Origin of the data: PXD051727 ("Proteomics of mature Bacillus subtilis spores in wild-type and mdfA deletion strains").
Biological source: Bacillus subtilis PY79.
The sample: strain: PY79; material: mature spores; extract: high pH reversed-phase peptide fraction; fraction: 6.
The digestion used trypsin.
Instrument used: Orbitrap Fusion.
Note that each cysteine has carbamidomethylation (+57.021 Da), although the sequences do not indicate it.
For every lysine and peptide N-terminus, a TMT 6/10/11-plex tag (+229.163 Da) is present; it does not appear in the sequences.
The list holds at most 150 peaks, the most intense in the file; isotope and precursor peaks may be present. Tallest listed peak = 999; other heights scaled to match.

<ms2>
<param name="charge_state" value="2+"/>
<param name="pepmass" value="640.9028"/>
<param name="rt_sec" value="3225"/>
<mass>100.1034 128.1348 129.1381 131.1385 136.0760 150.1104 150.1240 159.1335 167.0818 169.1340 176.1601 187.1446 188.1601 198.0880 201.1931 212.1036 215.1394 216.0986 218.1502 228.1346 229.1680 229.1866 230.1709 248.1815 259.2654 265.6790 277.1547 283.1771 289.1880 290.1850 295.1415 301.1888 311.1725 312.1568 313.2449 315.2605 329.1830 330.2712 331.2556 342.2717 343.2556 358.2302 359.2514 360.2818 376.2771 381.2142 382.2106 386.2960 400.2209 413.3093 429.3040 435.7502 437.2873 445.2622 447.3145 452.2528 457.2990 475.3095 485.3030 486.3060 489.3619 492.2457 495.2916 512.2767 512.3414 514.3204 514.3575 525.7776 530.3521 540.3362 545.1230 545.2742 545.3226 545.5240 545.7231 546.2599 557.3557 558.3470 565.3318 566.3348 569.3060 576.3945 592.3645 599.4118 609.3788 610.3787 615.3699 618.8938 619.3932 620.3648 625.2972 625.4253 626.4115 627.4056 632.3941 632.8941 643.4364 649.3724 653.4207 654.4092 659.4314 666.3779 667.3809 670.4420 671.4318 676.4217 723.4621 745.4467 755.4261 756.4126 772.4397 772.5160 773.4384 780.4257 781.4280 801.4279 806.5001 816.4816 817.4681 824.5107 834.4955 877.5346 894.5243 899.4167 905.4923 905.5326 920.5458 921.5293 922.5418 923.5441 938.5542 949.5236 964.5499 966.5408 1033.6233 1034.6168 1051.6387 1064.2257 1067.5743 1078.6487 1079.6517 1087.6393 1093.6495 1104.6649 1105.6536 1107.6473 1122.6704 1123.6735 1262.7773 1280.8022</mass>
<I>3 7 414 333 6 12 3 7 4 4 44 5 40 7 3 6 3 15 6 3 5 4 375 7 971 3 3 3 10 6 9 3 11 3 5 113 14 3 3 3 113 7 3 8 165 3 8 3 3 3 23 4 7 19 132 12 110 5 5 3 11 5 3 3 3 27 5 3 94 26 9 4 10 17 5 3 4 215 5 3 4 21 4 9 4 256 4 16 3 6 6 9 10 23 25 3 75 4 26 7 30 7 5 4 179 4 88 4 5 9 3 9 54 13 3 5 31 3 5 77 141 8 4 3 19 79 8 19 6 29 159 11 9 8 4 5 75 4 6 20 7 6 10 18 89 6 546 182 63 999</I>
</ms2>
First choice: LNTIYAK
Estimated probability: 99%
Also possible: -
Precursor error: +0.4 ppm; Matched intensity: 61%; Cleavages seen: 6 of 6; Protein: Aspartate aminotransferase (aspB, P53001); Location: 300-306; Species: Bacillus subtilis; Observed mass: 1279.791 Da; Order taken from the database: none
What each peak is:
ion	m/z
reporter	128.1348
reporter	129.1381
reporter	131.1385
immonium Y	136.0760
whole tag	230.1709
NTI-H2O internal	311.1725
a1	315.2605
NTI internal	329.1830
b1	343.2556
y1-NH3	359.2514
y1	376.2771
a2	429.3040
y2	447.3145
b2	457.2990
NTIY internal	492.2457
a3	530.3521
b3-H2O	540.3362
b3	558.3470
y3-H2O	592.3645
y3	610.3787
prec-NH3++	632.3941
prec-NH3++ isotope	632.8941
a4	643.4364
b4-H2O	653.4207
b4-NH3	654.4092
b4	671.4318
y4	723.4621
y5-H2O	806.5001
b5-H2O	816.4816
b5-NH3	817.4681
y5	824.5107
b5	834.4955
a6	877.5346
b6	905.5326
y6-H2O	920.5458
y6-NH3	921.5293
y6	938.5542
prec	1280.8022